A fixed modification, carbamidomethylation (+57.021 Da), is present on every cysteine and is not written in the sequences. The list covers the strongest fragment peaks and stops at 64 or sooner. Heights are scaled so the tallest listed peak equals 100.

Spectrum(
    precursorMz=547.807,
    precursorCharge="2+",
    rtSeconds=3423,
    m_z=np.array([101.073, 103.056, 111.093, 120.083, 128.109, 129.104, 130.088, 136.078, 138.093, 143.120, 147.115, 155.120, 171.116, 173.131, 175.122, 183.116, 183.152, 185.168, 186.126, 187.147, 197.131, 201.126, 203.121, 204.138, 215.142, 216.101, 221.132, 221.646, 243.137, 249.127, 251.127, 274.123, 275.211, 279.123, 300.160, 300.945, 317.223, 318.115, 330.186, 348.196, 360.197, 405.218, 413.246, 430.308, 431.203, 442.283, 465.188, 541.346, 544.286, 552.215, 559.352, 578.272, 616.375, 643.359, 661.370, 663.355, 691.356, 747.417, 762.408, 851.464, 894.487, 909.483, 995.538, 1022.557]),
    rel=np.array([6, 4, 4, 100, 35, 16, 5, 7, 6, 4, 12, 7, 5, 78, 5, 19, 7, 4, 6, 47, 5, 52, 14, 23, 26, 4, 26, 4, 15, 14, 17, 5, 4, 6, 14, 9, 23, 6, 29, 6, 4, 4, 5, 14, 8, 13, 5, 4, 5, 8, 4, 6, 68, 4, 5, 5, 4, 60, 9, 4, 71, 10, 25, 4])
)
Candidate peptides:
#1 VTFMGELLGK [almost certain, 99%]
Calculated monoisotopic mass: 1093.5842 Da
Intensity explained: 72%
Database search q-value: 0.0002
Observed mass: 1093.599 Da
Assignments:
  120.08 immonium F
  129.10 y1-H2O+
  130.09 y1-NH3+
  143.12 internal-LG-CO
  147.12 y1+
  171.12 internal-LG
  173.13 a2+
  183.12 b2-H2O+
  186.13 y2-H2O+
  201.13 b2+
  204.14 y2+
  215.14 internal-EL-CO
  221.13 internal-TF-CO
  243.14 internal-EL
  249.13 internal-TF
  300.16 internal-GEL
  317.22 y3+
  318.12 internal-MGE
  330.19 b3-H2O+
  348.20 b3+
  413.25 internal-GELL
  430.31 y4+
  431.20 internal-MGEL
  465.19 internal-FMGE
  541.35 y5-H2O+
  559.35 y5+
  616.38 y6+
  747.42 y7+
  894.49 y8+
  995.54 y9+

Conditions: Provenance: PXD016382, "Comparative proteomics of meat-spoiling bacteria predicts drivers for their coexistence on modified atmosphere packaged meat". Peptides were generated by digestion with trypsin. Acquisition details: instrument Q Exactive HF-X, fragmentation HCD.